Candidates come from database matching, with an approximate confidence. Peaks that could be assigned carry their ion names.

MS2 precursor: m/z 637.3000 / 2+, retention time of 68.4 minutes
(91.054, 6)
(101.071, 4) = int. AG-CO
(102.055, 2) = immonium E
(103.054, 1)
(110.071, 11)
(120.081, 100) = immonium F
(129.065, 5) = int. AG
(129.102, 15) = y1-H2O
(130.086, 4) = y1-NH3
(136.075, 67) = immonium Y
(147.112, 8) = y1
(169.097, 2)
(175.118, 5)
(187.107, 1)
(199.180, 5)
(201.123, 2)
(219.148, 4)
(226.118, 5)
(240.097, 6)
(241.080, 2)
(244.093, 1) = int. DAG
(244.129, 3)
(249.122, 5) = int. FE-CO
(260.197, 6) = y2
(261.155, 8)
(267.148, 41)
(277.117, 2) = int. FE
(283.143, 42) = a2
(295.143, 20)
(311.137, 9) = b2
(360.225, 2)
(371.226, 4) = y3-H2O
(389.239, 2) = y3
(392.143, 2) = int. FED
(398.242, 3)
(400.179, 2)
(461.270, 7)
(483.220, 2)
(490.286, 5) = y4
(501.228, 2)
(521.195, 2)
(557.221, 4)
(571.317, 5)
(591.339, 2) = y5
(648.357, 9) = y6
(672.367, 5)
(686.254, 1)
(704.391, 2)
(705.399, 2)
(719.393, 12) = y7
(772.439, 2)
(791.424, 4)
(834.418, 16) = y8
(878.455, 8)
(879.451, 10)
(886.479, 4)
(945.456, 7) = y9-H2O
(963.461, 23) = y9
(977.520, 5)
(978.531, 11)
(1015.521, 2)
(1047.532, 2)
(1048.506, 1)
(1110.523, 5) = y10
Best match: YFEDAGTTELK
Confidence: confident
Formula: C57H84N12O21 | Error: -1.5 ppm | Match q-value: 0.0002 | Organism: Mytilus edulis | Order taken from the database: none
Probable co-eluting peptide: FFVSSGSVTVNK (2+, m/z 636.34): 261.155 = y2, 295.143 = b2, 360.225 = y3, 461.270 = y4, 704.391 = y7, 791.424 = y8, 878.455 = y9, 977.520 = y10

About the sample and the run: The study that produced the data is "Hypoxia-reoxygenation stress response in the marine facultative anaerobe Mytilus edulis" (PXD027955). Sample: Mytilus edulis. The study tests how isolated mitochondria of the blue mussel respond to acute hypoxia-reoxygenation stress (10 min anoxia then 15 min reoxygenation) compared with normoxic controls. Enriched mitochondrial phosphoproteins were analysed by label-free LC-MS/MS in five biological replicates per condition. Sample conditions: material: digestive gland mitochondria; extract: phosphoprotein enrichment; treatment: hypoxia-reoxygenation (10 min anoxia, 15 min reoxygenation). The proteins had been digested by trypsin. Analysis was carried out on Q Exactive.